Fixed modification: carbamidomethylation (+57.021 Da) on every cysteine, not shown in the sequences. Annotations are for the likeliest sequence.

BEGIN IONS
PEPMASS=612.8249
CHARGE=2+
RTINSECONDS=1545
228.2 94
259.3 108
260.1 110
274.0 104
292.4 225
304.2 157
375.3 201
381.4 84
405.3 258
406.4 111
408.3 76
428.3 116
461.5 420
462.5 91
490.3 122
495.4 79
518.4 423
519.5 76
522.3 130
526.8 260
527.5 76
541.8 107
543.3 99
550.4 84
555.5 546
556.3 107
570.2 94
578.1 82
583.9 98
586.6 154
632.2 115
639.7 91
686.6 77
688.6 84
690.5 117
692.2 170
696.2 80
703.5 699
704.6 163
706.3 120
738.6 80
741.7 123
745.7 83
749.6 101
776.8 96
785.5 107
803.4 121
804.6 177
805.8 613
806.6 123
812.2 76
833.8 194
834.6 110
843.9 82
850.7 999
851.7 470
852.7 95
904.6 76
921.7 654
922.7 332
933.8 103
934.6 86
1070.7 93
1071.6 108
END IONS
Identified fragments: y2+ 292.4 | b3+ 304.2 | b4+ 375.3 | y3+ 405.3 | y8++ 461.5 | y4+ 518.4 | y4+ isotope 519.5 | b5+ 522.3 | y10++ 555.5 | y6-NH3+ 686.6 | y6+ 703.5 | y6+ isotope 704.6 | b8-NH3+ 803.4 | y7+ 850.7 | y7+ isotope 851.7 | y8-NH3+ 904.6 | y8+ 921.7 | y8+ isotope 922.7 | b10+ 1070.7
Rank 1: DGMAFNALIHK(+8.01) 0.99
Formula: C48[13C]6H85N13[15N]2O15S
Intensity explained: 53%
Backbone bonds with an ion: 8 of 10
Protein: Spectrin beta chain, non-erythrocytic 1 (Sptbn1, Q62261)
Taxon: Mus musculus
Observed mass: 1223.635 Da
Order not fixed by the main ion series: G2-M3, N6-A7

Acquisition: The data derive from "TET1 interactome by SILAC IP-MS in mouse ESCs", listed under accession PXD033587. Origin (species): Mus musculus. The study asks whether TET1 has catalytic activity-independent functions at bivalent genes in mouse embryonic stem cells by mapping its protein interactome. FLAG-tagged TET1 immunoprecipitates were compared with empty-vector immunoprecipitates by SILAC, in two label-swapped biological replicates. Sample details: material: embryonic stem cells; silac mix: empty vector IP (light) vs Tet1 FLAG IP (heavy). Protease used: trypsin. For these measurements the instrument was LTQ Orbitrap Velos and fragmentation was done by CID. Fragment tolerance: 0.5 m/z.